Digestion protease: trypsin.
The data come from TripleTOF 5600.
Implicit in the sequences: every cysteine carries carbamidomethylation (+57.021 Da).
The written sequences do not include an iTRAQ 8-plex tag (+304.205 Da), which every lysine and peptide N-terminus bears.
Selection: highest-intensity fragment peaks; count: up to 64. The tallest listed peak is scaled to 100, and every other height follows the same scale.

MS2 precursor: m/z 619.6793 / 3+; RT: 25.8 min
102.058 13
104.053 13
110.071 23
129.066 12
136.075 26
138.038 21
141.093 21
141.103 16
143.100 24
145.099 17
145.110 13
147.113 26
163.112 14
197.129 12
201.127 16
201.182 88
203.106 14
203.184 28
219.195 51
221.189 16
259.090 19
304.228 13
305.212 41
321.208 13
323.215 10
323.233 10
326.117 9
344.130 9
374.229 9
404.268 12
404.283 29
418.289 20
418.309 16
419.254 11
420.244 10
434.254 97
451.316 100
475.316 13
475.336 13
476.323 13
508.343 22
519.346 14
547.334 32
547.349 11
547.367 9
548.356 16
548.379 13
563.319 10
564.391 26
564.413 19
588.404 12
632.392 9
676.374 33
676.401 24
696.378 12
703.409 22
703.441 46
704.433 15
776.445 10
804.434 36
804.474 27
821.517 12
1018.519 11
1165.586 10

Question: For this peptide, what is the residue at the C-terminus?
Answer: K, that is, lysine.

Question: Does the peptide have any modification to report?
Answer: No modification to report.

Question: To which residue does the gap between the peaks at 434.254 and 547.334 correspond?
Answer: The distance between the peaks is 113.080, which fits the residue mass of leucine or isoleucine (L/I), 113.084.

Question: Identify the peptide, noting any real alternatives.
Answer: ELEQMTEQIK - very high

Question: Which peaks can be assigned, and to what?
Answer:
451.32	y1 +K
564.41	y2 +I
821.52	y4 +EQ
434.25	b1 +E
547.33	b2 +L
676.37	b3 +E
804.43	b4 +Q
1165.59	b7 +MTE
547.37	y2-NH3
804.47	y4-NH3
1018.52	b6-H2O
519.35	a2
776.45	a4
104.05	Imm-M
305.21	intact tag

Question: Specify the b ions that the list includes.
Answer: b1, b2, b3, b4 and b7.

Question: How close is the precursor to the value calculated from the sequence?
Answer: The calculated m/z is 619.6798, so the error is -0.8 ppm.

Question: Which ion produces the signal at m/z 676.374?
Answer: You are looking at b3 at m/z 676.374, which corresponds to the first 3 residues (ELE), charge 1+.